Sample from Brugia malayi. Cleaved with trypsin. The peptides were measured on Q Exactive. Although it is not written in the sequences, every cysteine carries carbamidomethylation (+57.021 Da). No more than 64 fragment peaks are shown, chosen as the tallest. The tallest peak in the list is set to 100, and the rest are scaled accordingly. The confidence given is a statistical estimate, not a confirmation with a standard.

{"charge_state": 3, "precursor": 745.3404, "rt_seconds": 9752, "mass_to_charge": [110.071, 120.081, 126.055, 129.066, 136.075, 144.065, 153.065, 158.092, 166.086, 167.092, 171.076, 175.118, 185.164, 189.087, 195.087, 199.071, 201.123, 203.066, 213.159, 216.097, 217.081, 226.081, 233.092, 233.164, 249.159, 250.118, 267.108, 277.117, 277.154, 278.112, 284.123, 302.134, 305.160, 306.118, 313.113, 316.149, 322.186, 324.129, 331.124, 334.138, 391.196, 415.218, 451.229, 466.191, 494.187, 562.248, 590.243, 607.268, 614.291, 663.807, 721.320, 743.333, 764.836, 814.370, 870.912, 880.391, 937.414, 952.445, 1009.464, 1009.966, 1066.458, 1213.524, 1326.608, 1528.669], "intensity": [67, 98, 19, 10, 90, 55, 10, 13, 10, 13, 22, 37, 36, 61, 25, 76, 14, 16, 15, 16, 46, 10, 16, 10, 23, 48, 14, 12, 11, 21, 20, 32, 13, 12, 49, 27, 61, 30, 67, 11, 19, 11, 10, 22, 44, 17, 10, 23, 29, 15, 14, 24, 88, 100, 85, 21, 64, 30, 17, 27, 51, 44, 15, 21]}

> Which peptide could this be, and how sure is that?
DTNYLVSDLFEGHEYEFR
Conf.: near certain
Alternatives: n/a

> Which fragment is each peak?
175.118: y1+ | 322.186: y2+ | 451.229: y3+ | 614.291: y4+ | 743.333: y5+ | 880.391: y6+ | 937.414: y7+ | 1066.458: y8+ | 1213.524: y9+ | 1326.608: y10+ | 663.807: y10++ | 721.320: y11++ | 1528.669: y12+ | 764.836: y12++ | 814.370: y13++ | 870.912: y14++ | 952.445: y15++ | 1009.464: y16++ | 217.081: b2+ | 331.124: b3+ | 494.187: b4+ | 607.268: b5+ | 158.092: y1-NH3+ | 305.160: y2-NH3+ | 199.071: b2-H2O+ | 313.113: b3-H2O+ | 590.243: b5-NH3+ | 189.087: a2+ | 466.191: a4+ | 167.092: internal GH-CO | 185.164: internal LV-CO | 195.087: internal GH | 203.066: internal SD | 213.159: internal LV | 216.097: internal TN | 249.159: internal YL-CO | 250.118: internal NY-CO | 267.108: internal HE | 277.117: internal FE | 277.154: internal YL | 278.112: internal NY | 284.123: internal VSD-H2O | 302.134: internal VSD | 306.118: internal EGH-H2O | 316.149: internal SDL | 324.129: internal EGH | 334.138: internal FEG | 391.196: internal NYL | 415.218: internal LVSD | 110.071: H immonium | 120.081: F immonium | 136.075: Y immonium | 1009.966: y16++ M+1